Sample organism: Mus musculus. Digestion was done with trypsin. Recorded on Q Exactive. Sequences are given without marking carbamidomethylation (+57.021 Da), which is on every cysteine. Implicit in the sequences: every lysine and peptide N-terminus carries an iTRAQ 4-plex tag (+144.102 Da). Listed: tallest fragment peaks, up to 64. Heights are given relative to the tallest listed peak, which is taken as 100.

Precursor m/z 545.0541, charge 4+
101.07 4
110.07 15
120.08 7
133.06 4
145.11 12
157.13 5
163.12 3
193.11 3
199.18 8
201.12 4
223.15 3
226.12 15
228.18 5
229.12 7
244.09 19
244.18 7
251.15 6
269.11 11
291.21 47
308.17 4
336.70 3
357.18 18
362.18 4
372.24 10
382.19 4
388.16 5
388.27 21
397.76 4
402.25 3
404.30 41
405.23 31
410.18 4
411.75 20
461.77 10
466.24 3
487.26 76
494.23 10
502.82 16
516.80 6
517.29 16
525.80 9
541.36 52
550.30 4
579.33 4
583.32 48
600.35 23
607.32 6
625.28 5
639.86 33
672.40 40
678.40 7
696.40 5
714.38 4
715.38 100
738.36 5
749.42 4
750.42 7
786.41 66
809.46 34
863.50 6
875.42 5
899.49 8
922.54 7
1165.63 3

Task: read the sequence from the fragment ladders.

Neutral mass 2176.187 Da (precursor m/z 545.0541, 4+).

y ions read from the C-terminal end; the starting point is water plus a proton (19.018):
y1 291.21: +272.19 = K(+144.10)
y2 404.30: +113.09 = L/I
y3 541.36: +137.06 = H
y4 672.40: +131.04 = M
y5 809.46: +137.06 = H
y6 922.54: +113.08 = L/I
y8 1165.63: +243.09 = a gap (could be D + Q, or E + N, or G + W, in either order)
MH+ - last y ion: 1011.56 = a gap of unknown composition

b ladder, starting at 1.007 for a proton, read from the N-terminus:
b1 244.18: +243.17 = V with the terminal +144.10
b2 372.24: +128.06 = Q
b3 487.26: +115.02 = D
b4 600.35: +113.09 = L/I
b5 715.38: +115.03 = D
b6 786.41: +71.03 = A
b7 899.49: +113.08 = L/I

The complement of y 1165.63 lies 113.08 from b 899.49: L/I

Sequence with mass gaps: VQDLDALL(243.09 Da)LHMHLK. Leu and Ile weigh the same, so both are written L.

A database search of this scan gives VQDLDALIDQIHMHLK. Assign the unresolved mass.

Gap 243.09 -> DQ (243.086)
Calculated mass 2176.192 Da; observed 2176.187 Da.

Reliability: high
Fragment annotation: 291.21 = y1; 404.30 = y2; 541.36 = y3; 672.40 = y4; 336.70 = y4++; 809.46 = y5; 405.23 = y5++; 922.54 = y6; 461.77 = y6++; 525.80 = y7++; 1165.63 = y8; 583.32 = y8++; 639.86 = y9++; 696.40 = y10++; 244.18 = b1; 372.24 = b2; 487.26 = b3; 600.35 = b4; 715.38 = b5; 786.41 = b6; 899.49 = b7; 517.29 = y7-NH3++; 201.12 = DL-CO internal; 223.15 = IH-CO internal; 229.12 = DL internal; 244.09 = QD internal; 251.15 = IH internal; 269.11 = HM internal; 357.18 = QDL internal; 382.19 = IHM internal; 494.23 = DQIH internal; 101.07 = imm. Q; 110.07 = imm. H; 145.11 = intact tag